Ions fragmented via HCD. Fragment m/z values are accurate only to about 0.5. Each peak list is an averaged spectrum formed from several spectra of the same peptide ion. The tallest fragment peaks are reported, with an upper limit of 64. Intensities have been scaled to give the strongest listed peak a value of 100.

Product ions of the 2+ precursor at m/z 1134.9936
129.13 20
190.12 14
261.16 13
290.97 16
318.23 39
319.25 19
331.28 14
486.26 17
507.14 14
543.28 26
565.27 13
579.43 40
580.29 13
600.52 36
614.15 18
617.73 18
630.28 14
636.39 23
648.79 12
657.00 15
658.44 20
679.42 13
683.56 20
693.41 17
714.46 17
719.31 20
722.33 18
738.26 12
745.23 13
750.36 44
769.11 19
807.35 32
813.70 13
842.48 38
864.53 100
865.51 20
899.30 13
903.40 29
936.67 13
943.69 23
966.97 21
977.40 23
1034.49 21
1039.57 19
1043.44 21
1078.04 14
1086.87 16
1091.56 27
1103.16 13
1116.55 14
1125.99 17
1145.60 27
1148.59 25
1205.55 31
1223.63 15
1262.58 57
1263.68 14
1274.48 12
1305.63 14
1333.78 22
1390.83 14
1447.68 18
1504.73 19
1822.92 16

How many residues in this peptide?
The peptide is 32 residues long.

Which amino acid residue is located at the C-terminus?
It is lysine (K).

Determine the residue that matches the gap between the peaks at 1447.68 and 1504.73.
The residue matching the gap of 57.05 is glycine (G), residue mass 57.02.

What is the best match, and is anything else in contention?
1) GGGFGAGGGM(ox)GGGAGGGGGLGGGGGGGFGGGK, very high, 99%

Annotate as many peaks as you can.
y1-H2O: 129.13
y3: 261.16
y4: 318.23
b7-H2O: 486.26
b8-H2O: 543.28
y7: 579.43
y7 iso1: 580.29
y8: 636.39
y9: 693.41
y10: 750.36
y11: 807.35
y12: 864.53
y12 iso1: 865.51
y13: 977.40
y14: 1034.49
y30++: 1078.04
y15: 1091.56
parent-H2O++: 1125.99
y16: 1148.59
y17: 1205.55
y18: 1262.58
y18 iso1: 1263.68
b19-H2O: 1274.48
y19: 1333.78
y20: 1390.83
y21: 1447.68
y22: 1504.73
y26: 1822.92

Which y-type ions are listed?
y3, y4, y7, y8, y9, y10, y11, y12, y13, y14, y15, y16, y17, y18, y19, y20, y21, y22, y26 and y30.

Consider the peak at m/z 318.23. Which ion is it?
Identity of m/z 318.23: y4 - the last 4 residues (GGGK), charge 1+.

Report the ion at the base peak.
m/z 864.53 is labelled y12, which refers to the last 12 residues (GGGGGGGFGGGK), charge 1+.